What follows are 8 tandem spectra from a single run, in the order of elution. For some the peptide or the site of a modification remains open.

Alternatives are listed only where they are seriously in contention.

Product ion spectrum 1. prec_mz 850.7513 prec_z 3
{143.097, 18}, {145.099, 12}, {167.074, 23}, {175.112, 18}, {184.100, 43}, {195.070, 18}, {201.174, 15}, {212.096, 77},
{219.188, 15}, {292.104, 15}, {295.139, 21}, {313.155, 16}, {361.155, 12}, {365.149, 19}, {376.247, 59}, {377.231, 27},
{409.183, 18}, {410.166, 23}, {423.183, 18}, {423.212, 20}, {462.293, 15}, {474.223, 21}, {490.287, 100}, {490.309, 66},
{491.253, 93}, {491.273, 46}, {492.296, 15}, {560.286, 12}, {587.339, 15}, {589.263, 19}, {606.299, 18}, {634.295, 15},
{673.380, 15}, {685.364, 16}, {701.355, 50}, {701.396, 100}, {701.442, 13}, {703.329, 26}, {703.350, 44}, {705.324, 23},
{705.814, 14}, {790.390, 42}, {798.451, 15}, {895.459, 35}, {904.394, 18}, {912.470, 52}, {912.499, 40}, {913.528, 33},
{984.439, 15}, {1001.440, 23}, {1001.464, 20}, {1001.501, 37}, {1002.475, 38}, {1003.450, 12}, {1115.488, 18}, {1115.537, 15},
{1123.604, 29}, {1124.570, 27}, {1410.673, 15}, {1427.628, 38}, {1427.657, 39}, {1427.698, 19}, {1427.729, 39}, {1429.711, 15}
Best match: (+304.21)-ANPNPNPNPNTNPNSPN(+0.98)NTTR 0.98
Taxon: Arachis hypogaea
Observed mass: 2549.232 Da
Fragment annotation: b2 at 490.29 | b4 at 701.40 | y4 at 491.25 | b1 at 376.25 | b6 at 912.47 | y13 at 1427.66 | b6-NH3 at 895.46 | y6 at 703.33 | y13-H2O++ at 705.32 | y4-NH3 at 474.22 | y9 at 1001.46 | y5-NH3 at 589.26 | y8 at 904.39 | y10 at 1115.49 | b5 at 798.45 | a2 at 462.29 | b3 at 587.34 | y9-NH3 at 984.44 | y13-NH3++ at 705.81

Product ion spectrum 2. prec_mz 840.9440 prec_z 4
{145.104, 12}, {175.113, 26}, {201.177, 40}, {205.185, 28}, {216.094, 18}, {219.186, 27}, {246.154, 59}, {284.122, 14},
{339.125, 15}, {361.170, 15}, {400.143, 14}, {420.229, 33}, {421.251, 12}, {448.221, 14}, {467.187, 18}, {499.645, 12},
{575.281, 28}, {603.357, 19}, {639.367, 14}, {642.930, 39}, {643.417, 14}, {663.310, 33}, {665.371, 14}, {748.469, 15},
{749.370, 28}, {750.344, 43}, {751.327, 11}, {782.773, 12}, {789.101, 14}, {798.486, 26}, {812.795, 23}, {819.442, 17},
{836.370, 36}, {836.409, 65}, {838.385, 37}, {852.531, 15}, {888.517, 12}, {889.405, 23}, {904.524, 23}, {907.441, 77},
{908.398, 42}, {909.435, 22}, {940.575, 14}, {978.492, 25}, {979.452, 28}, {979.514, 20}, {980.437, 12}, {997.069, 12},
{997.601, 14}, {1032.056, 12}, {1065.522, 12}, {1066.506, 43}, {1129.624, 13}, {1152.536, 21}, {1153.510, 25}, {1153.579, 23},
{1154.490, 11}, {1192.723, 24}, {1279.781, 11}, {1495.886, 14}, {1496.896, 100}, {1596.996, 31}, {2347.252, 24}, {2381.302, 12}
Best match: (+304.21)-DK(+304.21)K(+304.21)PDVPN(+0.98)ANSQSSAASSSQSNAR at M+1 0.65; (+304.21)-DK(+304.21)K(+304.21)PDVPNANSQSSAASSSQSN(+0.98)AR at M+1 0.10; (+304.21)-DK(+304.21)K(+304.21)PDVPNAN(+0.98)SQSSAASSSQSNAR at M+1 0.05
Observed mass: 3359.747 Da (M+1 peak)
Fragment annotation, taking the likeliest candidate: b5 at 1496.90 | y9 at 907.44 | y2 at 246.15 | b3++ at 642.93 | y8 at 836.37 | b1 at 420.23 | y5 at 575.28 | b6++ at 798.49 | y9-H2O at 889.41 | b8++ at 904.52 | y12 at 1152.54 | b8+++ at 603.36 | b2 at 852.53 | int(PN(+0.98)A) at 284.12 | b10++ at 997.07 | b5+++ at 499.65 | b11-NH3++ at 1032.06

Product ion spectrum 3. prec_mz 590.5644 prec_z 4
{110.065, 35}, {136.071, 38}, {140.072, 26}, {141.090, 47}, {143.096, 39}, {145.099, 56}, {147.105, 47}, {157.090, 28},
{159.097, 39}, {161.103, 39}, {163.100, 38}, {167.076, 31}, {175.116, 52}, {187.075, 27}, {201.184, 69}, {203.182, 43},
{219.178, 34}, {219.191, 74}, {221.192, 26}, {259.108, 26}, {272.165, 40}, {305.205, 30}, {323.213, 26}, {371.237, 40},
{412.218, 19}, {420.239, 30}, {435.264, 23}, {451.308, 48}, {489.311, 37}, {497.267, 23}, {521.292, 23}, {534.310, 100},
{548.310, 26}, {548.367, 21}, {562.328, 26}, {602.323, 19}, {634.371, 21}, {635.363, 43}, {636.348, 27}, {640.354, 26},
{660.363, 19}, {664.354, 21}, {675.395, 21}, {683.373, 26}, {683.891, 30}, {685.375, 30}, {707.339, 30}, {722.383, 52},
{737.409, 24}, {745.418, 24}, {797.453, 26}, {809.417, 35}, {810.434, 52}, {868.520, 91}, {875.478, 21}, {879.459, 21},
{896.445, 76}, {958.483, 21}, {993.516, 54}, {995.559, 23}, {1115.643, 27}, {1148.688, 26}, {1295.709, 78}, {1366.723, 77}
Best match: (+304.21)-K(+304.21)DP(+15.99)NSEAPSSSTYVPR 0.60; (+304.21)-K(+304.21)DPNSEAP(+15.99)SSSTYVPR 0.05
The doubt is over which residue is modified.
Observed mass: 2358.228 Da
Fragment annotation, taking the likeliest candidate: y4 at 534.31 | b6 at 1295.71 | b7 at 1366.72 | y8 at 896.45 | y9 at 993.52 | b10-H2O++ at 810.43 | y6 at 722.38 | y1 at 175.12 | y5 at 635.36 | y3 at 371.24 | y7 at 809.42

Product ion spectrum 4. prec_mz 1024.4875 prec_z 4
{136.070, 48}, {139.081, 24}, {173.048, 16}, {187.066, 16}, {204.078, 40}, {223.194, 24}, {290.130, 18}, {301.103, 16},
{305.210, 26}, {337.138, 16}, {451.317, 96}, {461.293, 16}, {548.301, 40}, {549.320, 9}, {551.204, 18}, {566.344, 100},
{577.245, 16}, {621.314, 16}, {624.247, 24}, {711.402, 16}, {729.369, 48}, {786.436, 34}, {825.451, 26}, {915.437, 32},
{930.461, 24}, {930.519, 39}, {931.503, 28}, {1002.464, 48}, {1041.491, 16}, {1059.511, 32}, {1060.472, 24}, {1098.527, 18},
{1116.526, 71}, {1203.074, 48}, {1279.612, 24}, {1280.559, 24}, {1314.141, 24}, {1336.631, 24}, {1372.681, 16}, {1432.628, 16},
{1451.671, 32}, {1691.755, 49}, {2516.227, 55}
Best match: (+304.21)-SSSYGESGGYGDQGGYDK(+304.21)PSGGGGYGESGGYN(+0.98)K(+304.21) 0.90
Taxon: Arachis hypogaea
Observed mass: 4093.921 Da
Fragment annotation: y2 at 566.34 | y1 at 451.32 | b9 at 1116.53 | y20 at 2516.23 | y15 at 1691.76 | b4 at 729.37 | b7 at 1002.46 | b3-H2O at 548.30 | y4 at 786.44 | b6 at 915.44 | b8 at 1059.51 | whole tag at 305.21 | y9 at 1279.61 | y21-NH3++ at 1314.14 | y10 at 1336.63 | y8-H2O at 1098.53 | y3-H2O at 711.40 | b8-H2O at 1041.49 | y2-NH3 at 549.32

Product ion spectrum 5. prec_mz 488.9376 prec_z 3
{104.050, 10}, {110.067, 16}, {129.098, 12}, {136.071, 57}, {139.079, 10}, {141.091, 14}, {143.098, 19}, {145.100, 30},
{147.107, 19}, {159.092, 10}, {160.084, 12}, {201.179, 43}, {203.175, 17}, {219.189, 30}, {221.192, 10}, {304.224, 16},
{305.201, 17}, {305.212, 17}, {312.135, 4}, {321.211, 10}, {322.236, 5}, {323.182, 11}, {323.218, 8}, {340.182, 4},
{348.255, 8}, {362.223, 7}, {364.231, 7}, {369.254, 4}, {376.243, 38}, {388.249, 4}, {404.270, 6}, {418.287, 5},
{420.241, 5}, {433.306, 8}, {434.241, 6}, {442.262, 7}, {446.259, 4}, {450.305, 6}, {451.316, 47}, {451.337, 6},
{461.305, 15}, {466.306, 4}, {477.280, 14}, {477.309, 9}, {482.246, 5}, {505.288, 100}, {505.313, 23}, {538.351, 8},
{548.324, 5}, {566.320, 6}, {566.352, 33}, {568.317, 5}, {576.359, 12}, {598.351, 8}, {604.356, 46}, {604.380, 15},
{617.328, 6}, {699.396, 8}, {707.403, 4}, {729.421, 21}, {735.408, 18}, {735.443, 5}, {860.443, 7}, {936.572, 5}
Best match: (+304.21)-AEVMYDK(+304.21) at M+1 0.99
Observed mass: 1463.791 Da (M+1 peak)
Fragment annotation: b2 at 505.29 | y1 at 451.32 | b3 at 604.36 | b1 at 376.24 | y2 at 566.35 | y3 at 729.42 | b4 at 735.41 | whole tag at 305.21 | a3 at 576.36 | imm M at 104.05 | y1-H2O at 433.31 | a1 at 348.26 | y4 at 860.44 | y2-H2O at 548.32 | a4 at 707.40

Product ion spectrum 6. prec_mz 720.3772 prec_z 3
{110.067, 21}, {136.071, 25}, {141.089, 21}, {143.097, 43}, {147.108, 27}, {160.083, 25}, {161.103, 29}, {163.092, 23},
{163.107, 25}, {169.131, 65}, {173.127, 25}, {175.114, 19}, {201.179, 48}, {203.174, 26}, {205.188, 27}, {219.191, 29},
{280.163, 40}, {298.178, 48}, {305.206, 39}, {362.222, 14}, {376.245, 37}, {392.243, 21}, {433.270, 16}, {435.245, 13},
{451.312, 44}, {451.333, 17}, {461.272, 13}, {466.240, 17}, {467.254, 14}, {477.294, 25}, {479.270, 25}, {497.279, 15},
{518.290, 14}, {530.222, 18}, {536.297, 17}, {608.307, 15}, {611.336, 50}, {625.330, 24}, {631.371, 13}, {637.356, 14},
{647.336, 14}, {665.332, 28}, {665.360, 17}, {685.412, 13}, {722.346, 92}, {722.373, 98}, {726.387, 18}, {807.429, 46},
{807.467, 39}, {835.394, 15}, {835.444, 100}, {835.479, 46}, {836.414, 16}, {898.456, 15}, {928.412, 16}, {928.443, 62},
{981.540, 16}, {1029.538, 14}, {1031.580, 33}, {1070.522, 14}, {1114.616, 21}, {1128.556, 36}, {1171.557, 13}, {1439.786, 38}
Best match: (+304.21)-SSGEGLPVTVSDDC(+57.02)K(+304.21) 0.99
Taxon: Arachis hypogaea
Observed mass: 2158.110 Da
Fragment annotation: b6 at 835.44 | b5 at 722.37 | y5 at 928.44 | int(PVT) at 298.18 | y1 at 451.31 | int(PVT-H2O) at 280.16 | y7 at 1128.56 | b8 at 1031.58 | b4 at 665.33 | b2 at 479.27 | b9-H2O at 1114.62 | b1 at 392.24 | y3 at 726.39 | b3 at 536.30 | b3-H2O at 518.29 | b4-H2O at 647.34 | b2-H2O at 461.27

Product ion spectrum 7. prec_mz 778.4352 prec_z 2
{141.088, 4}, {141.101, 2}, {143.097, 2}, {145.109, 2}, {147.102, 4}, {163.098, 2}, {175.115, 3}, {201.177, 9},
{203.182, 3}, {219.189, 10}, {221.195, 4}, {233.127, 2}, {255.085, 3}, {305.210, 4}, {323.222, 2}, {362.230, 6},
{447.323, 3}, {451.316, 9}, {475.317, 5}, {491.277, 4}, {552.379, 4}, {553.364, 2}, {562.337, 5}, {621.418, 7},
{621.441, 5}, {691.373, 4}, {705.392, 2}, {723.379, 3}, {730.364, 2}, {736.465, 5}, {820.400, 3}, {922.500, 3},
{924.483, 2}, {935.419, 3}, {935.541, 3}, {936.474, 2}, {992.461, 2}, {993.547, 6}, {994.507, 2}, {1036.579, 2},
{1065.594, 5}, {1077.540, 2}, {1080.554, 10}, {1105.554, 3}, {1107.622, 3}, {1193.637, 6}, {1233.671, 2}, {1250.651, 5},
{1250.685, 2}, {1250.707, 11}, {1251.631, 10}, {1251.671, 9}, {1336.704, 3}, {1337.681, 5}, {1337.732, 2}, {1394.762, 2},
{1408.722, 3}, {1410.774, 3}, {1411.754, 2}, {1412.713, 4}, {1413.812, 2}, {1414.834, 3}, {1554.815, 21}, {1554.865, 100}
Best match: (+304.21)-WAEEN(+0.98)GIK(+304.21) 0.85
Observed mass: 1554.856 Da
Fragment annotation: y1 at 451.32 | y3 at 621.42 | b2 at 562.34 | y7 at 1065.59 | y4 at 736.47 | b3 at 691.37 | b7 at 1105.55 | b4 at 820.40 | b6 at 992.46

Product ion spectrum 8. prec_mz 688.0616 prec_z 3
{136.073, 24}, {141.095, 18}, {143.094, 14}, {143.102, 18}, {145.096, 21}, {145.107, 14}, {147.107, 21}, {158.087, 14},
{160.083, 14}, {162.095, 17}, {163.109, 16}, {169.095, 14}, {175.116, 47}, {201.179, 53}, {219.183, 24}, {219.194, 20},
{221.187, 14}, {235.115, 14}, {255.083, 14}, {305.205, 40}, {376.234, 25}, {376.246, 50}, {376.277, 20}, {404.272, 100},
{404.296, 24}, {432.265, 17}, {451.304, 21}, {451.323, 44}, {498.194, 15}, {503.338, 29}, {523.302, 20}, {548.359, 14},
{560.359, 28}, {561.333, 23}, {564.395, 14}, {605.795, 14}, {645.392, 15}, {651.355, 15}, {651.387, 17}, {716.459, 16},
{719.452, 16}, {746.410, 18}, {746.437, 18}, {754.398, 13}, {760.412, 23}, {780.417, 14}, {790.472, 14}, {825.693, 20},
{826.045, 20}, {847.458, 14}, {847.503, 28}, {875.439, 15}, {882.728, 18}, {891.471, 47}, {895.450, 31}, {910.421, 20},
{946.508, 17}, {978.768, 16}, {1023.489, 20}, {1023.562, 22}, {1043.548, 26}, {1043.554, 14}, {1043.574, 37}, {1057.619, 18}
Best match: (+304.21)-QQQAMLPHAGMLK(+304.21) at M+1 0.65
Observed mass: 2061.163 Da (M+1 peak)
Fragment annotation: b5 at 891.47 | y1 at 451.32 | b2 at 561.33 | y7 at 1057.62 | y9++ at 651.39 | y2 at 564.40

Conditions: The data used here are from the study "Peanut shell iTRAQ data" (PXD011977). The sample originates from Arachis hypogaea. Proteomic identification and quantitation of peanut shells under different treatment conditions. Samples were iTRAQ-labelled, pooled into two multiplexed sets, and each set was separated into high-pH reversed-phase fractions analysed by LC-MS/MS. Sample details: run type: fraction series; material: shell; extract: high-pH reversed-phase peptide fraction; itraq channels: mixed treatment conditions. Digestion: trypsin. Instrument of acquisition: TripleTOF 5600.